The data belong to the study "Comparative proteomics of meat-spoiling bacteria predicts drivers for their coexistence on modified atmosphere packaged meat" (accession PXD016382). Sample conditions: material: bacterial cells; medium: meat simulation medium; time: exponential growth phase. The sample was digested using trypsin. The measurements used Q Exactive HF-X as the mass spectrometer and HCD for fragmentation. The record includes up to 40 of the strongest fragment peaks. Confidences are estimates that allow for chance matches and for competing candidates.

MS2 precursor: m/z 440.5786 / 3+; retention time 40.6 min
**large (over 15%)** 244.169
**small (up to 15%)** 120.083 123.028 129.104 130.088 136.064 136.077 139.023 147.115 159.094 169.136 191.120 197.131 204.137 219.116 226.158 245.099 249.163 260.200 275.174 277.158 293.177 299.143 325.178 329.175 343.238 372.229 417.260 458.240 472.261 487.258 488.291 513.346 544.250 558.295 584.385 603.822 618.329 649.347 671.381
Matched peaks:
ion	m/z
y1 +K	147.12
y2 +G	204.14
y3 +A	275.17
y4 +P	372.23
y5 +D	487.26
y6 +A	558.30
y7 +L	671.38
y9^2 +PM(ox)	458.24
y11^2 +KY	603.82
b5	649.35
b5^2	325.18
y1-H2O	129.10
y1-NH3	130.09
internal-PM(ox)LAD	544.25
imm(Y)	136.08
ID: IKYPM(ox)LADPAGK
Match confidence: very high
Also possible: none found
Formula: C60H98N14O17S
Precursor mass error: +14.0 ppm
Matched intensity: 28%
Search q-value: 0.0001
Precursor neutral mass: 1318.714 Da